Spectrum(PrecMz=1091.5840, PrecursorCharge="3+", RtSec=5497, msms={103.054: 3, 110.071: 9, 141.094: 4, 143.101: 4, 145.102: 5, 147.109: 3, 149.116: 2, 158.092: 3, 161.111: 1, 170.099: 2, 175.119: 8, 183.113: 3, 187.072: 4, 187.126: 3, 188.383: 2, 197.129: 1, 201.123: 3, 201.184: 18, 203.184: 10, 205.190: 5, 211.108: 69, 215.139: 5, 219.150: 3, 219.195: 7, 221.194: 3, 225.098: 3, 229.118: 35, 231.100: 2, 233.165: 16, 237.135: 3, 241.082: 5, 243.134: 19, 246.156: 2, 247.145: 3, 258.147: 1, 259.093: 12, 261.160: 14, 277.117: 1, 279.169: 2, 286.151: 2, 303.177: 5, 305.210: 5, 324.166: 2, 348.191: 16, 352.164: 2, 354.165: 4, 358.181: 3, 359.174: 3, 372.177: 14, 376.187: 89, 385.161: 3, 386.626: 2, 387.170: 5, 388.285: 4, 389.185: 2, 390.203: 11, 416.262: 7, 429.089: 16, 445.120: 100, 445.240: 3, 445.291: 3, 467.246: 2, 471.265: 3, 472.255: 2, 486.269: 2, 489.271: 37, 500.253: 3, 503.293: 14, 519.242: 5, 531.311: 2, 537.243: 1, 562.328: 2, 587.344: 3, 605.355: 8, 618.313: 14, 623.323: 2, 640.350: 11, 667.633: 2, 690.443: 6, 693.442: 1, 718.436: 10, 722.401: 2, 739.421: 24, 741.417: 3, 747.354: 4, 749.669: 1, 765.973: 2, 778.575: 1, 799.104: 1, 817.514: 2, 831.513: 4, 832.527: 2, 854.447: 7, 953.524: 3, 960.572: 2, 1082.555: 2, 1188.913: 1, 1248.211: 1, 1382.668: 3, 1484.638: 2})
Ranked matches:
1. (ac)-SVFLEELLGDK(itraq8)LVTGGGEEVDVHSLGAR [99%]
Mods: acetylation on the N-terminus and an iTRAQ 8-plex tag on K11; Formula: C137[13C]7H234N37[15N]O48; Precursor mass error: +1.8 ppm; Share of listed intensity explained: 66%; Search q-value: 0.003; Protein: Nucleoredoxin (Nxn, A0A8I6A4C2); Location: 2-29; Residues the ladder does not order: S1-V2, L7-T14, G15-E18
Peaks accounted for: 175.119 y1+ +R | 246.156 y2+ +A | 303.177 y3+ +G | 416.262 y4+ +L | 503.293 y5+ +S | 640.350 y6+ +H | 739.421 y7+ +V | 854.447 y8+ +D | 953.524 y9+ +V | 1082.555 y10+ +E | 1382.668 y14+ | 229.118 b2+ +(ac)-SV | 376.187 b3+ +F | 489.271 b4+ +L | 618.313 b5+ +E | 747.354 b6+ +E | 158.092 y1-NH3+ | 286.151 y3-NH3+ | 486.269 y5-NH3+ | 623.323 y6-NH3+ | 211.108 b2-H2O+ | 471.265 b4-H2O+ | 201.123 a2+ | 348.191 a3+ | 187.072 internal-GE | 215.139 internal-LE-CO | 219.150 internal-VF-CO | 225.098 internal-HS | 231.100 internal-EE-CO | 233.165 internal-FL-CO | 237.135 internal-VH | 241.082 internal-EE-H2O | 243.134 internal-LE | 247.145 internal-VF | 258.147 internal-VTG | 259.093 internal-EE | 261.160 internal-FL | 324.166 internal-VHS | 352.164 internal-DVH | 354.165 internal-LEE-H2O | 372.177 internal-LEE | 390.203 internal-FLE | 519.242 internal-FLEE | 605.355 internal-GDK(itraq8) | 718.436 internal-LGDK(itraq8) | 110.071 imm. H | 305.210 intact tag

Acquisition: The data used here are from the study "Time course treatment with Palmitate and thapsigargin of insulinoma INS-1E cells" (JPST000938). Species sampled: Rattus rattus. Experimental condition: material: INS-1E insulinoma cells; strain: INS-1E. Enzyme: trypsin. Mass spectrometer LTQ Orbitrap Velos, fragmentation HCD.